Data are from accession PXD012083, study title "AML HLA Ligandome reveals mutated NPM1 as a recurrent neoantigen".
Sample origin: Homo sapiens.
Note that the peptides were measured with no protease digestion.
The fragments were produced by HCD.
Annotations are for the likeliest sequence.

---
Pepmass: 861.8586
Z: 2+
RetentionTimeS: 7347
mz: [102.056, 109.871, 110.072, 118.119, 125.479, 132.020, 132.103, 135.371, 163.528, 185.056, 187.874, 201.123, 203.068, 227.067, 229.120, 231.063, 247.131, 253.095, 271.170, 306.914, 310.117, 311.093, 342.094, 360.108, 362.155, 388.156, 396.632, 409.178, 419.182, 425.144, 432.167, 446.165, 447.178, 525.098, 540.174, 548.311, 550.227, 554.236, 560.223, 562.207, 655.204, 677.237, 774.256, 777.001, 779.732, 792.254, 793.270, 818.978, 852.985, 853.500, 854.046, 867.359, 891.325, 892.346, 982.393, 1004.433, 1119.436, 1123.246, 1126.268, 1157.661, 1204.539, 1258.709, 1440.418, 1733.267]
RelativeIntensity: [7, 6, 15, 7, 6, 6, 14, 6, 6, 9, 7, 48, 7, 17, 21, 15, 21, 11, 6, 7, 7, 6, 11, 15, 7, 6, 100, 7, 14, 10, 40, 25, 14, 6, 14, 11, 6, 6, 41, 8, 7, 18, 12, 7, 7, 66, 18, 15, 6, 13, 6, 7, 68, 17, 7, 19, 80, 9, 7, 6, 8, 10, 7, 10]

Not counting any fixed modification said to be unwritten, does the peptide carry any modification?
None to report.

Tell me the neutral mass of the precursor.
Mass (neutral) 1721.703 Da, computed as (m/z − 1.00728) × 2.

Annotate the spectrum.
102.056 -> imm(E) | 110.072 -> imm(H) | 132.103 -> y1 | 203.068 -> internal DD-28 | 229.120 -> y2-18 | 231.063 -> internal DD | 247.131 -> y2 | 253.095 -> b2 | 310.117 -> b3 | 342.094 -> internal EDD-18 | 360.108 -> internal EDD | 362.155 -> y3 | 396.632 -> b7^2+ | 419.182 -> a4 | 425.144 -> internal DGHD | 446.165 -> b8^2+ | 447.178 -> b4 | 560.223 -> b10^2+ | 562.207 -> b5 | 677.237 -> b6 | 774.256 -> b7-18 | 792.254 -> b7 | 891.325 -> b8 | 1119.436 -> b10

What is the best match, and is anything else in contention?
HDGHDDDVIDIEDDL (confidence 0.99)

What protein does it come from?
Calnexin (CANX, P27824), residues 21 to 35.

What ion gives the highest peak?
The peak at m/z 396.632 comes from b7^2+, that is, the first 7 residues (HDGHDDD), charge 2+.

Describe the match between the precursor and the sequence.
+0.6 ppm, based on a calculated m/z of 861.8581.